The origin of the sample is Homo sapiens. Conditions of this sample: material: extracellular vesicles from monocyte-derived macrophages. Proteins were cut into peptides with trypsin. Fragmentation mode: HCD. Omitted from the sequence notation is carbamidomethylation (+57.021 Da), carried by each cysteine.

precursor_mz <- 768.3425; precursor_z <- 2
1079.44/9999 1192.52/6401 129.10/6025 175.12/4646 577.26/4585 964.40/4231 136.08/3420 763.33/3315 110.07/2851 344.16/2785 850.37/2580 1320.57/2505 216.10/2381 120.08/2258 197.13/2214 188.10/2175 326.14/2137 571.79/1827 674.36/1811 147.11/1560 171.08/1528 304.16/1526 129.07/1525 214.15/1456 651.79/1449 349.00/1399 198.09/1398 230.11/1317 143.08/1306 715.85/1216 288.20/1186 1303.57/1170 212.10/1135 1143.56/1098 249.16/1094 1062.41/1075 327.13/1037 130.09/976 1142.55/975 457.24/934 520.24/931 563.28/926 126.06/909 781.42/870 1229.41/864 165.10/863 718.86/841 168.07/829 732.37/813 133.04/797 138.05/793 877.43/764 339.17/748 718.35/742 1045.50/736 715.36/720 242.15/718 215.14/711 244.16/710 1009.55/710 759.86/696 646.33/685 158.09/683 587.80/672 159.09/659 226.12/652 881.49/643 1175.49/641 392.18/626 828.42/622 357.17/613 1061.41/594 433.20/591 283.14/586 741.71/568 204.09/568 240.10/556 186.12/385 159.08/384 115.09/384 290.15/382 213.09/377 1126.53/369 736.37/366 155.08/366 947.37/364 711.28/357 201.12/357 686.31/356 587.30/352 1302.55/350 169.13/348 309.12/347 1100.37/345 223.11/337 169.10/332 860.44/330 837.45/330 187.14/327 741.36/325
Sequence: NTQIDNSWGSEER
Est. probability: 75%
Not ruled out: NTQIN(deam)NSWGSEER 10%
More than one sequence is compatible with the scan.
Annotation (best match): y9 at 1079.44 | y10 at 1192.52 | y1 at 175.12 | y5 at 577.26 | y8 at 964.40 | y6 at 763.33 | b3 at 344.16 | y7 at 850.37 | y11 at 1320.57 | b2 at 216.10 | a2 at 188.10 | b3-H2O at 326.14 | y2 at 304.16 | internal QI-CO at 214.15 | y11-H2O 2+ at 651.79 | b2-H2O at 198.09 | internal TQ at 230.11 | internal TQ-H2O at 212.10 | y9-NH3 at 1062.41 | b3-NH3 at 327.13 | b4 at 457.24 | y4 at 520.24 | internal QI at 242.15 | y1-NH3 at 158.09 | immonium W at 159.09 | y10-NH3 at 1175.49 | internal QID at 357.17 | y3 at 433.20 | b6 at 686.31